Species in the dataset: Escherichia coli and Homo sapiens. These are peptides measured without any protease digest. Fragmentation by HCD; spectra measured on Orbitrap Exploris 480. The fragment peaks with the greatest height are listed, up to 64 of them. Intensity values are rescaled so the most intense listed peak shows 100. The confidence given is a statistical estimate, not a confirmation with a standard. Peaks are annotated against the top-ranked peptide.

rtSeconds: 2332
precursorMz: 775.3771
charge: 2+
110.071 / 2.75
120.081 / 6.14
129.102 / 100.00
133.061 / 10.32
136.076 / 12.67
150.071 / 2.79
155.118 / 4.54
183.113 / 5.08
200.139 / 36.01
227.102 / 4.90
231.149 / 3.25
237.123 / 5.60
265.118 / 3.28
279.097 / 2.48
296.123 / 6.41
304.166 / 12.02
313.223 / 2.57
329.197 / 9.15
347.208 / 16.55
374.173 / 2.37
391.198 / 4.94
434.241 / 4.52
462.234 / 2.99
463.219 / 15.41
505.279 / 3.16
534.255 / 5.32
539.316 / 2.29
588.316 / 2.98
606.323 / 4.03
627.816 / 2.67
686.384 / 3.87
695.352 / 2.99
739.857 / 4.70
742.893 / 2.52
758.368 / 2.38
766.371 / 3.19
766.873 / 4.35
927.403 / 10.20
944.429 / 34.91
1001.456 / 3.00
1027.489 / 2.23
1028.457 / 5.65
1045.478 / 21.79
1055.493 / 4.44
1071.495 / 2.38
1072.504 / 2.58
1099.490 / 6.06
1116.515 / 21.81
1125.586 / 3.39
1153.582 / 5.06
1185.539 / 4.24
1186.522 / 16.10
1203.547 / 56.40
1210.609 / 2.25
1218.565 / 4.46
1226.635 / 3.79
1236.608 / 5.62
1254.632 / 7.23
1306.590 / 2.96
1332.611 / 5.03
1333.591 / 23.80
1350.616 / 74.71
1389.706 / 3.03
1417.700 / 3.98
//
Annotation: 133.06 y1 +N; 296.12 y2 +Y; 944.43 y7; 1045.48 y8 +T; 1116.52 y9 +A; 1203.55 y10 +S; 1350.62 y11 +F; 739.86 y12^2+ +K; 200.14 b2 +AK; 347.21 b3 +F; 434.24 b4 +S; 505.28 b5 +A; 606.32 b6 +T; 1153.58 b10; 1254.63 b11 +T; 627.82 b11^2+; 1417.70 b12 +Y; 279.10 y2-NH3; 927.40 y7-NH3; 1028.46 y8-NH3; 1099.49 y9-NH3; 1185.54 y10-H2O; 1186.52 y10-NH3; 1332.61 y11-H2O; 1333.59 y11-NH3; 183.11 b2-NH3; 329.20 b3-H2O; 588.32 b6-H2O; 1125.59 a10; 1226.64 a11; 1389.71 a12; 766.37 parent-H2O^2+; 237.12 int TY-CO; 265.12 int TY; 120.08 F immonium; 136.08 Y immonium; 766.87 parent-H2O^2+ isotope
Proposed peptide: AKFSATPRYMTYN (99%)
Chemical formula: C70H104N18O20S
Precursor mass error: +0.1 ppm
Share of listed intensity explained: 68%
Backbone bonds with an ion: 9 of 12
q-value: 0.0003
Order not fixed by the main ion series: P7-M10